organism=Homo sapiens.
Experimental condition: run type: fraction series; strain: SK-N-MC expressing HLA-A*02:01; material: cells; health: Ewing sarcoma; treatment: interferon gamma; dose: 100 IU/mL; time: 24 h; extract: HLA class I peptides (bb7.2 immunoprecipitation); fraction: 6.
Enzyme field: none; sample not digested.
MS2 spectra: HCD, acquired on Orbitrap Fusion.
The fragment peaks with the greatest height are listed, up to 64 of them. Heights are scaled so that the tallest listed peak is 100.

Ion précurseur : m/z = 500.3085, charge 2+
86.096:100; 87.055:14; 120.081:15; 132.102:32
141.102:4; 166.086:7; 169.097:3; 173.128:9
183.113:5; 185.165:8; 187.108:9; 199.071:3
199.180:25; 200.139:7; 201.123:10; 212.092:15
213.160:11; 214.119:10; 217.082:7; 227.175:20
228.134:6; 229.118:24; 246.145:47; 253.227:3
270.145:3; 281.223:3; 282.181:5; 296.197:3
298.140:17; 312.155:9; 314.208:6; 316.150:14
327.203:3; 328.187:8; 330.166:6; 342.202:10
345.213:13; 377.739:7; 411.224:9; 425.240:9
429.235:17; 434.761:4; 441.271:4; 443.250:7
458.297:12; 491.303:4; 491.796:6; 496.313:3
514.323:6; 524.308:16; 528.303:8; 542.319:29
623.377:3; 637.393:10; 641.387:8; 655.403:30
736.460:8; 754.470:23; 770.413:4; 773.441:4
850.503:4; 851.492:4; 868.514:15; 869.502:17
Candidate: LLDTVLVNL
How sure: fairly confident
Runners-up: ISEVLLVNL [doubtful]
Elemental formula: C46H82N10O14
Theoretical neutral mass: 998.6012 Da
Error: +1.2 ppm
Bonds covered: 7 of 8
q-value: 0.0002
Species: Homo sapiens
Precursor neutral mass: 998.602 Da
Peak annotations, taking the likeliest candidate: imm. L/I 86.096, imm. N 87.055, y1 132.102, int. TV-CO 173.128, int. TV-H2O 183.113, int. VL-CO 185.165, int. DT-H2O 199.071, a2 199.180, int. TV 201.123, int. VL 213.160, int. VN 214.119, int. DT 217.082, b2 227.175, y2-H2O 228.134, y2-NH3 229.118, y2 246.145, int. DTV-H2O 298.140, int. LDT-H2O 312.155, a3 314.208, int. DTV 316.150, y3-H2O 327.203, y3-NH3 328.187, int. LDT 330.166, b3 342.202, y3 345.213, b4-H2O 425.240, int. LDTV 429.235, y4-NH3 441.271, b4 443.250, y4 458.297, precursor-H2O²⁺ 491.303, precursor-NH3²⁺ 491.796, a5 514.323, b5-H2O 524.308, b5 542.319, b6-H2O 637.393, y6-NH3 641.387, b6 655.403, b7-H2O 736.460, b7 754.470, y7 773.441, b8-H2O 850.503, b8-NH3 851.492, b8 868.514, y8-NH3 869.502